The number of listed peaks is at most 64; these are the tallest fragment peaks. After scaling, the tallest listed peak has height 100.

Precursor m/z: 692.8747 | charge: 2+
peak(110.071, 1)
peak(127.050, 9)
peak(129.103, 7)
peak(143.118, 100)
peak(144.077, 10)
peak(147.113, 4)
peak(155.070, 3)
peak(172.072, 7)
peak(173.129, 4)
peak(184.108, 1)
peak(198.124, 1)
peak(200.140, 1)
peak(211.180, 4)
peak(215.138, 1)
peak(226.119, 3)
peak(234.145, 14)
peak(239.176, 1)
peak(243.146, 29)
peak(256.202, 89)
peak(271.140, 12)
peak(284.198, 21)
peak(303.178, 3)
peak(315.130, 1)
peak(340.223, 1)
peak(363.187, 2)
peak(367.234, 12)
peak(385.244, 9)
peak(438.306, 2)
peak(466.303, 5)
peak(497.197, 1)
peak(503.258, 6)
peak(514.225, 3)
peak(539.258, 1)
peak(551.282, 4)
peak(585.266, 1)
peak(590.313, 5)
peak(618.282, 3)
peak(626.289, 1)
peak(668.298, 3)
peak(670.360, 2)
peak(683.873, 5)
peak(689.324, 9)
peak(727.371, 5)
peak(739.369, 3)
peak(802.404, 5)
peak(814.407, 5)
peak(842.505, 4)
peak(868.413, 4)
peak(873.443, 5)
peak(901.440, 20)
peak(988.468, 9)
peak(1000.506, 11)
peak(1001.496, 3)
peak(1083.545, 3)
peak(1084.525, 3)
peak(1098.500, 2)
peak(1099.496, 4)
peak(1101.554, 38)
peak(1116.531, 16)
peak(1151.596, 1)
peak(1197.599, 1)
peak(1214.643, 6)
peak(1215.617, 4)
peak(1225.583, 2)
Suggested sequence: [Carbamidomethyl]-LLTVSSHNLESK (65%)
Peak assignments:
110.071 imm H
129.103 y1-H2O
143.118 a1
147.113 y1
215.138 LT internal
234.145 y2
256.202 a2
284.198 b2
363.187 y3
367.234 b3-H2O
385.244 b3
466.303 b4-H2O
551.282 y10^2
590.313 y5
683.873 precursor-H2O^2
727.371 y6
814.407 y7
901.440 y8
1000.506 y9
1083.545 y10-H2O
1084.525 y10-NH3
1101.554 y10
1151.596 b10
1214.643 y11

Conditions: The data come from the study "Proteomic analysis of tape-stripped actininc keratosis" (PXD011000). Taxonomy: Homo sapiens. Experimental condition: material: skin stratum corneum (tape strip); clinical group: actinic keratosis lesion. The protein sample was treated with trypsin for digestion. The measurements used Q Exactive as the mass spectrometer and HCD for fragmentation.